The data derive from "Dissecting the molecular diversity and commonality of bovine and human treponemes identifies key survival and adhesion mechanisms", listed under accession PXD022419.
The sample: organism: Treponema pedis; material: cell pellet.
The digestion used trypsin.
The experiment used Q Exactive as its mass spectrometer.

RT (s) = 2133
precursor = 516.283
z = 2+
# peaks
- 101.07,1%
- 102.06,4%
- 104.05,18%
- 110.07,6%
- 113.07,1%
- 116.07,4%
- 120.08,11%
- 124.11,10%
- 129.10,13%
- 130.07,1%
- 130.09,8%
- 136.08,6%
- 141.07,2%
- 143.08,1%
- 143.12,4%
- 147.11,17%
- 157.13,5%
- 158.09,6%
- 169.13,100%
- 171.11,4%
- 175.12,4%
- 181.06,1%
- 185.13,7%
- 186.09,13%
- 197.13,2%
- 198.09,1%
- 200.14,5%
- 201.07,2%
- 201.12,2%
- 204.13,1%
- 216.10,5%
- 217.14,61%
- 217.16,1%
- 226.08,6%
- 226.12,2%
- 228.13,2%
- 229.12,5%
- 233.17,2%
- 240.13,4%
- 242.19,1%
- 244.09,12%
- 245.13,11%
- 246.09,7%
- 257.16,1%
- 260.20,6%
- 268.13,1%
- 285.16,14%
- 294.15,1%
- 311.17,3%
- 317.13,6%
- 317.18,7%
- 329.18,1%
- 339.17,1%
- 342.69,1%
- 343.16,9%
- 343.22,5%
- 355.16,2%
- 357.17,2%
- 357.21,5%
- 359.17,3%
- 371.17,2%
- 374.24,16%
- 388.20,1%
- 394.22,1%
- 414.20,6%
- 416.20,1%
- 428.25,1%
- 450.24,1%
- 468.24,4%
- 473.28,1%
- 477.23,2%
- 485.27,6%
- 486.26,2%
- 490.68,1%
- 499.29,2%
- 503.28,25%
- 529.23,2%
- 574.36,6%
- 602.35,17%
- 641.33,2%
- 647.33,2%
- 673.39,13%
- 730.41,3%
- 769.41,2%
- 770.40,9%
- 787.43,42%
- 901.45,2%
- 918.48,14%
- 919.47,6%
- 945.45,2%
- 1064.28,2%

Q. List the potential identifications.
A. IMNAVENLK (99%)

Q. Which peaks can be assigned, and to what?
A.
102.06	imm E
104.05	imm M
129.10	y1-H2O
130.09	y1-NH3
143.12	int AV-CO
147.11	y1
158.09	int NA-CO
171.11	int AV
186.09	int NA
200.14	int NL-CO
201.12	int VE-CO
216.10	int EN-CO
217.14	a2
226.08	int EN-H2O
228.13	int NL
229.12	int VE
242.19	y2-H2O
244.09	int EN
245.13	b2
246.09	int MN
260.20	y2
285.16	int NAV
317.13	int MNA
343.16	int VEN
357.21	y3-NH3
359.17	b3
374.24	y3
394.22	y7++
414.20	int NAVE
416.20	int MNAV
485.27	y4-H2O
486.26	y4-NH3
503.28	y4
602.35	y5
673.39	y6
769.41	y7-H2O
770.40	y7-NH3
787.43	y7
901.45	y8-NH3
918.48	y8

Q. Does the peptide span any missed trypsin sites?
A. No missed cleavages.